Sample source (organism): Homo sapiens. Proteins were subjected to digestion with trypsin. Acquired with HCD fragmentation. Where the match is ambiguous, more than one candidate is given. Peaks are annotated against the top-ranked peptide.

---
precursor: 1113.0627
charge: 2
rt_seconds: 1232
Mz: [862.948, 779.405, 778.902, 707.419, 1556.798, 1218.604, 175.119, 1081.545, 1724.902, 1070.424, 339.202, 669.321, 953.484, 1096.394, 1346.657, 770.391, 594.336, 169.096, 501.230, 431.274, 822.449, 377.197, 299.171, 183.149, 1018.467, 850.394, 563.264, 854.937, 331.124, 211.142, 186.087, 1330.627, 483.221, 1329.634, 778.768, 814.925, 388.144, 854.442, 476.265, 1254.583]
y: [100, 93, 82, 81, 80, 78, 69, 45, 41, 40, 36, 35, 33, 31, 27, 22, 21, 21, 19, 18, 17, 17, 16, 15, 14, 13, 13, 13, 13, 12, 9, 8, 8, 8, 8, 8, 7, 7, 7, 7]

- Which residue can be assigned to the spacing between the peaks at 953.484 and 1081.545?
  That is a gap of 128.061, so it matches glutamine (Q) (residue mass 128.059).

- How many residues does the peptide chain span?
  A total of 19 residues.

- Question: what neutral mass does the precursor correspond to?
  2224.111 Da, found by subtracting 1.00728 from the m/z and multiplying the difference by 2.

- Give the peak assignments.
  internal PA (169.096) | y_1 (175.119) | internal GQ (186.087) | b_3 (299.171) | internal QSD (331.124) | internal PLQ (339.202) | internal GQSD (388.144) | y_3 (431.274) | internal PLQH (476.265) | b_5-H2O (483.221) | b_5 (501.230) | y_4 (594.336) | b_7 (669.321) | y_5 (707.419) | y_12-NH3(2+) (770.391) | y_12(2+) (778.902) | y_12(2+) 13C (779.405) | y_6 (822.449) | y_14-NH3(2+) (854.442) | y_14-NH3(2+) 13C (854.937) | y_14(2+) (862.948) | y_7 (953.484) | y_8 (1081.545) | y_9 (1218.604) | y_10-NH3 (1329.634) | y_10-NH3 13C (1330.627) | y_10 (1346.657) | y_12 (1556.798) | y_14 (1724.902)

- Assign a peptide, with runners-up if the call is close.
  LGQSDPAPLQHQMDIYQKR [firm]

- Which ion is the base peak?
  Identity of m/z 862.948: y_14(2+) - the last 14 residues (PAPLQHQMDIYQKR), charge 2+.

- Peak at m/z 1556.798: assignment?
  m/z 1556.798: y_12, the last 12 residues (PLQHQMDIYQKR), charge 1+.

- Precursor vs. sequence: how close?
  Taking 1113.0602 as the calculated m/z, the error equals +2.2 ppm.